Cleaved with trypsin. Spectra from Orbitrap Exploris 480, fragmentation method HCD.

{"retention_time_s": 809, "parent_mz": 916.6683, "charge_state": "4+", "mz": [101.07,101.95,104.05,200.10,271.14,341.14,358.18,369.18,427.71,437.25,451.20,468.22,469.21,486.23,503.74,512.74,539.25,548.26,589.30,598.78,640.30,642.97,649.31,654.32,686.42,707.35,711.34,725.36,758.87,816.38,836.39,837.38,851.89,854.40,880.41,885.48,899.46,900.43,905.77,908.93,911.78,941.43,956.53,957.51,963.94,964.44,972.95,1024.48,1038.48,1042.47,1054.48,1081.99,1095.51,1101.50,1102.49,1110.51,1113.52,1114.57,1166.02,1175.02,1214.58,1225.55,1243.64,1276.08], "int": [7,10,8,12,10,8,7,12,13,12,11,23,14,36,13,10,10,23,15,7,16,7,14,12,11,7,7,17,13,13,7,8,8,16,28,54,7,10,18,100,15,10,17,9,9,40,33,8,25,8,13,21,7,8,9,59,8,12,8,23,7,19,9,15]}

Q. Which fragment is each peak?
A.
589.30,y(5)+
885.48,y(8)+ +PAK
956.53,y(9)+ +A
1243.64,y(12)+ +ESA
758.87,y(15)++ +SAD
816.38,y(16)++ +D
851.89,y(17)++ +A
880.41,y(18)++ +G
908.93,y(19)++ +G
972.95,y(20)++ +Q
1038.48,y(21)++ +M
1081.99,y(22)++ +S
1110.51,y(23)++ +G
1175.02,y(24)++ +E
1225.55,y(25)++ +T
1276.08,y(26)++ +T
200.10,b(2)+ +QA
271.14,b(3)+ +A
358.18,b(4)+ +S
486.23,b(5)+ +Q
654.32,b(7)+ +PA
725.36,b(8)+ +A
854.40,b(9)+ +E
941.43,b(10)+ +S
1113.52,b(12)+ +TA
1214.58,b(13)+ +T
963.94,y(20)-H2O++
964.44,y(20)-NH3++
1101.50,y(23)-H2O++
1166.02,y(24)-H2O++
341.14,b(4)-NH3+
468.22,b(5)-H2O+
469.21,b(5)-NH3+
707.35,b(8)-H2O+
836.39,b(9)-H2O+
837.38,b(9)-NH3+
1024.48,b(11)-H2O+
1095.51,b(12)-H2O+
101.07,a(1)+
369.18,internal-PAAE
104.05,imm(M)

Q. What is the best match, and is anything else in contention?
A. QAASQPAAESTATTEGSMQGGADSADESAAPAKGEQQK (0.99)